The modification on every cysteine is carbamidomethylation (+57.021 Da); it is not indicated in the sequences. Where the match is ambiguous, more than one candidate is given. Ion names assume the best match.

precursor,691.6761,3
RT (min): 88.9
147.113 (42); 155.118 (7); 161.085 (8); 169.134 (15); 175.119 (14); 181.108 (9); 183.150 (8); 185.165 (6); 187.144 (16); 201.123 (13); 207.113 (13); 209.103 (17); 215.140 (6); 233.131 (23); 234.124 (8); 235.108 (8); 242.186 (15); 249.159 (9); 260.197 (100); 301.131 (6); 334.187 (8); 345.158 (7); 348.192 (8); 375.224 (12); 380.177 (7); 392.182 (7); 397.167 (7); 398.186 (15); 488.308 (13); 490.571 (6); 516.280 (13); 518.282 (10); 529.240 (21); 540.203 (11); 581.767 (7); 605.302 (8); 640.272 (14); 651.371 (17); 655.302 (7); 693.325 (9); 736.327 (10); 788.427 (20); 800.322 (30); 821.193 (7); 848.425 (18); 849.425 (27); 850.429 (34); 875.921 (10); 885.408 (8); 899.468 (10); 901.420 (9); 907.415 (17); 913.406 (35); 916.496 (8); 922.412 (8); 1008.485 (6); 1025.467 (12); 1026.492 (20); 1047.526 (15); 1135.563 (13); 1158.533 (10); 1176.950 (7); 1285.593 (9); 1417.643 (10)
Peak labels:
147.11 y1 +K
260.20 y2 +L
375.22 y3 +D
488.31 y4 +I
651.37 y5 +Y
788.43 y6 +H
916.50 y7 +Q
1047.53 y8 +M
398.19 b3 +M[+15.9949]LH
800.32 b7
913.41 b8 +L
1026.49 b9 +L
1285.59 b11 +MQ
907.42 b15++
242.19 y2-H2O
899.47 y7-NH3
334.19 b3-CH4SO
380.18 b3-H2O
736.33 b7-CH4SO
1008.49 b9-H2O
233.13 a2
885.41 a8
181.11 int(HA-CO)
209.10 int(HA)
301.13 int(HY)
392.18 int(YID)
397.17 int(MQH)
529.24 int(HYID)
Plausible peptides:
  M[+15.9949]LHASEDLLMQHYIDLK, 99%
Mods: oxidation on M1
Monoisotopic mass: 2072.0071 Da
Mass error: -0.3 ppm
Intensity explained: 56%
Bonds covered: 11 of 16
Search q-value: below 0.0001
Species: Dicentrarchus labrax
Order not shown by the fragments: M1-H3, A4-D7

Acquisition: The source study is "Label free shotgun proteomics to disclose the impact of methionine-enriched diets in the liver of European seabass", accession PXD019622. The specimen is from Dicentrarchus labrax. Liver protein extracted in urea/thiourea/CHAPS, 2-D cleanup, SP3 preparation, Trypsin/LysC digestion; nanoLC on 50 cm C18 EASY-Spray column coupled to Q Exactive, positive DDA top-10 HCD; TOP3 precursor-intensity label-free quantification. Experimental condition: material: liver; time: 85 days of feeding. The digestion used trypsin. MS instrument: Q Exactive.